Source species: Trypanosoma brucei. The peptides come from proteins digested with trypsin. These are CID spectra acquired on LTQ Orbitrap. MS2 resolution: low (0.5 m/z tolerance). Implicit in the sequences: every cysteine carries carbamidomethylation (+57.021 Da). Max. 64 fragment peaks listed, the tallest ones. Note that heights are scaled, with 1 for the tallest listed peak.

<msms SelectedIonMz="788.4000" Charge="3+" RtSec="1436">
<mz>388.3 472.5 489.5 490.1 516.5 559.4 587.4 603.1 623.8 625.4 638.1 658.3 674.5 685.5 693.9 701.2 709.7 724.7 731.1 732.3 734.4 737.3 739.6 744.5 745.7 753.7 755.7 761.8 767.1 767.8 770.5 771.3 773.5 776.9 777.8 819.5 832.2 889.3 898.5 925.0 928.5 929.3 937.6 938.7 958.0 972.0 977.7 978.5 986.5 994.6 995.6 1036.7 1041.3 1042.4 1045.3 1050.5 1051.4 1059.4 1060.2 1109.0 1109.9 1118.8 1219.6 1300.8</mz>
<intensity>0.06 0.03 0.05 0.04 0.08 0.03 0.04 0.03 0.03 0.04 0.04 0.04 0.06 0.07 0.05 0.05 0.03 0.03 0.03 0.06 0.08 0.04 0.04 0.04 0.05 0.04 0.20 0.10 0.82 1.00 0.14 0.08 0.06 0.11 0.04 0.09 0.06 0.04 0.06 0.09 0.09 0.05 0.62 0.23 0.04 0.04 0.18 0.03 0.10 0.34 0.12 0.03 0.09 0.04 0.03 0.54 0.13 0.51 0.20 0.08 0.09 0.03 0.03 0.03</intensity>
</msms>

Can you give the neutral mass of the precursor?
Take the m/z, subtract 1.00728, multiply what remains by 3, and you get 2362.178 Da.

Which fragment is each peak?
388.3 y3, 516.5 y4, 819.5 y7, 977.7 y9, 489.5 y9++, 832.2 y15++, 889.3 y16++, 937.6 y17++, 994.6 y18++, 1059.4 y19++, 755.7 y20+++, 587.4 b5, 693.9 b12++, 1045.3 b19++, 1109.0 b20++, 1050.5 y19-H2O++ or y19-NH3++

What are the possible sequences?
1) VM[Oxidation]ENPNVTKDELSASTDKLQK (0.99)

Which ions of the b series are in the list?
b5, b12, b19 and b20.

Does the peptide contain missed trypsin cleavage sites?
2, after K9 and K18.